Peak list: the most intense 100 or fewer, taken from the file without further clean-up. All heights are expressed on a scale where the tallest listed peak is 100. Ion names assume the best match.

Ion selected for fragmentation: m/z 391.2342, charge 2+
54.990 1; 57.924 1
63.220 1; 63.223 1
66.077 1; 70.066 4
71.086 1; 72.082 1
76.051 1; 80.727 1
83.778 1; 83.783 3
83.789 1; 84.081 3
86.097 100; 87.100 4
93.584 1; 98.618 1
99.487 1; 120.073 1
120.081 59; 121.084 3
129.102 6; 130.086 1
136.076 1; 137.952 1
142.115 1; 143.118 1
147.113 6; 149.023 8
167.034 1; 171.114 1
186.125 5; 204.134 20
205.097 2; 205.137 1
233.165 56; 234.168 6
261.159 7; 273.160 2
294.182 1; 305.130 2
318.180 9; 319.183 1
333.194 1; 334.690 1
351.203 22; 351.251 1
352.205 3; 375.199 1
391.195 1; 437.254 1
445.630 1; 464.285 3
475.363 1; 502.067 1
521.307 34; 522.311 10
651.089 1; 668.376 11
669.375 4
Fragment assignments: 86.097 = imm L/I; 120.081 = imm F; 233.165 = a2; 521.307 = y5; 351.203 = y3; 204.134 = y2; 668.376 = y6; 522.311 = y5 M+1; 318.180 = b3; 261.159 = b2; 147.113 = y1; 129.102 = y1-18; 234.168 = a2 M+1; 186.125 = y2-18; 87.100 = imm L/I M+1; 669.375 = y6 M+1; 121.084 = imm F M+1; 464.285 = y4; 352.205 = y3 M+1; 84.081 = imm K-17; 205.097 = internal-FG; 130.086 = y1-17; 334.690 = y6^2; 205.137 = y2 M+1; 319.183 = b3 M+1; 143.118 = internal-GL-28; 375.199 = internal-GLFG; 171.114 = internal-GL; 333.194 = y3-18
First choice: LFGLFGK 99%
Chemical formula: C40H60N8O8 | Error: +0.6 ppm | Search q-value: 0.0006 | Stretches of unproven order: none

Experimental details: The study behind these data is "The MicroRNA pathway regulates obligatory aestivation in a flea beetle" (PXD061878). This one is from Psylliodes chrysocephalus. The peptides result from digestion with trypsin. Instrument and fragmentation method: Q Exactive, HCD.